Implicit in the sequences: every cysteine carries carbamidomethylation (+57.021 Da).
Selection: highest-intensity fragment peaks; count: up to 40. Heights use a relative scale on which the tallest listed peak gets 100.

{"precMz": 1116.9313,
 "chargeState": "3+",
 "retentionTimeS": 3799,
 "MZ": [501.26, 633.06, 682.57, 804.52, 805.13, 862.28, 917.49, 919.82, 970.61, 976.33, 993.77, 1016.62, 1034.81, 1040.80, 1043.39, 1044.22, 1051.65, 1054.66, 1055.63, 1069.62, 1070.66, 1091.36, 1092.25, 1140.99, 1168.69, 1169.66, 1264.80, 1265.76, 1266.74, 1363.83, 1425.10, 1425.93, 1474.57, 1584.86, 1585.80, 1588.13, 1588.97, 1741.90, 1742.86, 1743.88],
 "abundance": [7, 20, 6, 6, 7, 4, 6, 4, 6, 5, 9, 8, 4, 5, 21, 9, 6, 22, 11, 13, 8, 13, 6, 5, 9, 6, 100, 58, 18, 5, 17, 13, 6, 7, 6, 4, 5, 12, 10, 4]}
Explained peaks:
633.06: y11^2
682.57: y12^2
804.52: y14^2
970.61: b9
976.33: y17^2
993.77: b18^2
1040.80: y18^2
1043.39: b19^2
1051.65: b10-H2O
1054.66: y9
1055.63: y9 M+1
1069.62: b10
1070.66: b10 M+1
1091.36: y19^2
1140.99: y20^2
1168.69: b11
1169.66: b11 M+1
1264.80: y11
1265.76: y11 M+1
1363.83: y12
1425.10: y25^2 or b26^2
1474.57: b27^2
1588.13: b29^2
1741.90: b16
1742.86: b16 M+1
Peptide: ASLTQPQMLVVTELDDPFVPLPDDLLVNLR (confidence 90%)
Mods: none | Formula: C151H246N36O47S | Monoisotopic mass: 3347.7687 Da | Share of listed intensity explained: 78% | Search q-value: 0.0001 | Source protein: COP-II coat subunit (CHLRE_02g091150v5, A0A2K3E191) | Residues: 506-535 | Taxon: Chlamydomonas reinhardtii | Neutral mass: 3347.772 Da | Order not fixed by the main ion series: A1-L9, L14-D16, P17-F18, P20-L21, P22-V27, N28-L29

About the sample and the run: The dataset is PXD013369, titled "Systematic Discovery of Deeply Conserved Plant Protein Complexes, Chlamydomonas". The sample derives from Chlamydomonas reinhardtii. Co-fractionation mass spectrometry (CF-MS) of Chlamydomonas reinhardtii native protein extracts, used to find conserved plant protein complexes. Whole-organism extract of strain UTEX 90 was separated by size exclusion and by ion exchange chromatography. An attempted nuclear extract of the cell-wall-less strain UTEX 2337 was separated by size exclusion. Each fraction was analysed by LC-MS/MS. Recorded for this sample: run type: fraction series; material: whole cells; fraction: 50. The proteins had been digested by trypsin. Fragmentation by CID. The fragment scans are low resolution (about ±0.5 m/z).